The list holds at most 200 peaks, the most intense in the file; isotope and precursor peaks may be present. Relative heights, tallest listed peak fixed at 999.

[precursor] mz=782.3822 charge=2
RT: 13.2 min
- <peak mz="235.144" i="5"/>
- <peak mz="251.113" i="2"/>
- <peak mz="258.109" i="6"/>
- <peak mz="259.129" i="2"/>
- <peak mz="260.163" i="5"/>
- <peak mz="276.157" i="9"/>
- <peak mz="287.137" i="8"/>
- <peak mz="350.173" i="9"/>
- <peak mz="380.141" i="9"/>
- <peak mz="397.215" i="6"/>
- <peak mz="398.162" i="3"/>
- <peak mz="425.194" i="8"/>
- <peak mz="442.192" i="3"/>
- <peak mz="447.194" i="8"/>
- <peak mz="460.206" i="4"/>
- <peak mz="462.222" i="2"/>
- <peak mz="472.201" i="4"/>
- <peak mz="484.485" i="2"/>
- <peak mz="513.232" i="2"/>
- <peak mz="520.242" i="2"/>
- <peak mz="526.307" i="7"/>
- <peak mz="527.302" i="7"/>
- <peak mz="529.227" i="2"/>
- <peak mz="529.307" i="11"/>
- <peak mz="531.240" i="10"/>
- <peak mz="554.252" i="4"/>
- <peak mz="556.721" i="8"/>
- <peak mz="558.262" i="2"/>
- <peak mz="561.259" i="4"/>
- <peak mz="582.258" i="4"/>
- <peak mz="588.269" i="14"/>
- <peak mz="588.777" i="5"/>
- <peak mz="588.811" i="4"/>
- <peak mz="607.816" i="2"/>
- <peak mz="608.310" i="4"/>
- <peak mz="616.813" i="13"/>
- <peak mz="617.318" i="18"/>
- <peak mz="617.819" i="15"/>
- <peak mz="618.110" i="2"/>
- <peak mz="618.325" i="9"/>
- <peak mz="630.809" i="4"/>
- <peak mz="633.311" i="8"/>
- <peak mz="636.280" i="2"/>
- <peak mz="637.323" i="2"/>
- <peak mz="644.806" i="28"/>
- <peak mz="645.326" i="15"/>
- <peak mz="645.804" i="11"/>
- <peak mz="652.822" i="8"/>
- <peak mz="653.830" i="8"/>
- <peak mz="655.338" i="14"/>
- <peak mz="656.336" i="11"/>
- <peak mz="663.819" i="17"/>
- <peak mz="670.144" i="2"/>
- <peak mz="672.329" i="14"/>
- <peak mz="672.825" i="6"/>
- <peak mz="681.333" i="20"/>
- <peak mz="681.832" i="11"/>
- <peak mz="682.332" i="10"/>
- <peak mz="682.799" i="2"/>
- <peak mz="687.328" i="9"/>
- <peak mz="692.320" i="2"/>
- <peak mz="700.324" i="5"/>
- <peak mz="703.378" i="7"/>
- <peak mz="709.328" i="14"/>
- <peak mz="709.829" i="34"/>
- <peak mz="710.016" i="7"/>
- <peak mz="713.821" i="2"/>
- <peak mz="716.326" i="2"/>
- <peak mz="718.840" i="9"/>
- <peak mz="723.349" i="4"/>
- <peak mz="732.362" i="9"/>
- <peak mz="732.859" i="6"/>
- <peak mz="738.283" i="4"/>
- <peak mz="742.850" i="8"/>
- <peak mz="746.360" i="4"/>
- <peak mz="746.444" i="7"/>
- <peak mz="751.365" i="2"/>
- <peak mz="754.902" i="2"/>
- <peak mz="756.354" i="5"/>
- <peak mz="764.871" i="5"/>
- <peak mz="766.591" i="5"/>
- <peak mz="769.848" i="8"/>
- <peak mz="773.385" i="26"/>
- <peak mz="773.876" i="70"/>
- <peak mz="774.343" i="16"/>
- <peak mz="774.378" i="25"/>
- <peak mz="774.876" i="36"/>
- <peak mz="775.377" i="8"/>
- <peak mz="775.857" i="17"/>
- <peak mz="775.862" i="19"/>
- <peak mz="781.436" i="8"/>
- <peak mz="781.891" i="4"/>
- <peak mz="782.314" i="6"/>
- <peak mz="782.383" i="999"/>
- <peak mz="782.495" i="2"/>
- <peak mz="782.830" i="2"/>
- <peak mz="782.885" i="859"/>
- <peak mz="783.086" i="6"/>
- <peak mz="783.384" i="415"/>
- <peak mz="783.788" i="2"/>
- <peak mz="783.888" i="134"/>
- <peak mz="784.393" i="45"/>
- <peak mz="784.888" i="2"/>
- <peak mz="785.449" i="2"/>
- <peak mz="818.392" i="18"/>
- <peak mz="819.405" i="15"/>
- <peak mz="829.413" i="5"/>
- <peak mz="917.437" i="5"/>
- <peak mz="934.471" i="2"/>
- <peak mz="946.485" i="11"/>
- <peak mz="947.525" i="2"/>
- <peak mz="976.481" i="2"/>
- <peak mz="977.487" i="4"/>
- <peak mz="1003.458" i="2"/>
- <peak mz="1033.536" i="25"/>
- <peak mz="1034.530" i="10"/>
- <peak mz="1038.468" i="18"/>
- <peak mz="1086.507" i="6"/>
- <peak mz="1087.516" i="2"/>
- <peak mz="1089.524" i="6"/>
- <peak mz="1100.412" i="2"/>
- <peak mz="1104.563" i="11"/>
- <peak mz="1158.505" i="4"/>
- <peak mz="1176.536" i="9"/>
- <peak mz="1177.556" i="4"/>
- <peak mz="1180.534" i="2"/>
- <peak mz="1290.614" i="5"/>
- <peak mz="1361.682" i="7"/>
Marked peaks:
- 276.157: y2 +EK
- 526.307: y4 +HL
- 655.338: y5 +E
- 818.392: y6 +Y
- 946.485: y7 +K
- 1033.536: y8 +S
- 1104.563: y9 +A
- 616.813: y10++ +Q
- 1361.682: y11 +E
- 681.333: y11++
- 460.206: b4
- 531.240: b5 +A
- 746.360: b7 +SK
- 1038.468: b9 +YE
- 588.269: b10++ +H
- 644.806: b11++ +L
- 709.328: b12++ +E
- 259.129: y2-NH3
- 637.323: y5-H2O
- 607.816: y10-H2O++
- 608.310: y10-NH3++
- 672.329: y11-H2O++
- 723.349: y12-NH3++
- 442.192: b4-H2O
- 513.232: b5-H2O
- 1158.505: b10-NH3
- 700.324: b12-H2O++
- 773.385: precursor-H2O++
- 773.876: precursor-NH3++
- 782.383: precursor++
- 258.109: int. EQ
- 558.262: int. KYEH
- 617.318: y10++ iso1
- 617.819: y10++ iso2
- 618.325: y10++ iso3
- 656.336: y5 iso1
- 672.825: y11-H2O++ iso1
- 681.832: y11++ iso1
- 682.332: y11++ iso2
- 774.378: precursor-NH3++ iso1
- 774.876: precursor-NH3++ iso2
- 775.377: precursor-NH3++ iso3
- 782.885: precursor++ iso1
- 783.384: precursor++ iso2
- 783.888: precursor++ iso3
Candidates:
1. TTEQASKYEHLEK 99%
Calculated mass: 1562.7577 Da | Precursor mass error: -5.0 ppm | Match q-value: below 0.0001

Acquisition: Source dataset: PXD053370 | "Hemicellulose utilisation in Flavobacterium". The sample under study is from Flavobacterium sp. F52. Sample details: material: whole cells; medium: minimal A medium with glucose. Proteolysis was carried out with trypsin. MS instrument: Orbitrap Fusion.